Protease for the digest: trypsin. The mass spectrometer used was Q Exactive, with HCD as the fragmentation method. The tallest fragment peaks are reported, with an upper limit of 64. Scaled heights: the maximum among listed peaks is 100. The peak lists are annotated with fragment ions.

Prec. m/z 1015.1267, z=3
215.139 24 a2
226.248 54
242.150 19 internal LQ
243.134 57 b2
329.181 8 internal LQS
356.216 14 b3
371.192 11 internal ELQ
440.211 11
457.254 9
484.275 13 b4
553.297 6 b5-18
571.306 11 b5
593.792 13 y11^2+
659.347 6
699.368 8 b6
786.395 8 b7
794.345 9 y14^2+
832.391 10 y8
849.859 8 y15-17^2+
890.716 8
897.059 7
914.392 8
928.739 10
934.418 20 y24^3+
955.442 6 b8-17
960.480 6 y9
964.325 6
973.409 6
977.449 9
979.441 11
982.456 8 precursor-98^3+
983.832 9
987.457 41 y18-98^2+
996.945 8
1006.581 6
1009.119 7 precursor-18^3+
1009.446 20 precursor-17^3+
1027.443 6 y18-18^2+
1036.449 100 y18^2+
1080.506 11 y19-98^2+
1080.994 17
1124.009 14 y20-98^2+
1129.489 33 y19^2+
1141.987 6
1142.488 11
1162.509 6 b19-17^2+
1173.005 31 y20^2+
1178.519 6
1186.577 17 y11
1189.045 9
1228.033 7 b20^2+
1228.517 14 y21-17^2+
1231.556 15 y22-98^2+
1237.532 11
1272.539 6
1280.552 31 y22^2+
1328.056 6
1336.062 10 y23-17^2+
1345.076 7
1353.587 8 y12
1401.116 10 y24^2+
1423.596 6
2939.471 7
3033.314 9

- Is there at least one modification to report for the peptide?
  Yes, the peptide is modified: phosphorylation on S15.

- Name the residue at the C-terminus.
  Residue: arginine (R).

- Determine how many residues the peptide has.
  Number of residues: 26.

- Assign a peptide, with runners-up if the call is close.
  IELQSQSWPMQQSFS[Phospho]PEKENGQTGAR
Confidence: fairly confident, 95%
Other candidates: -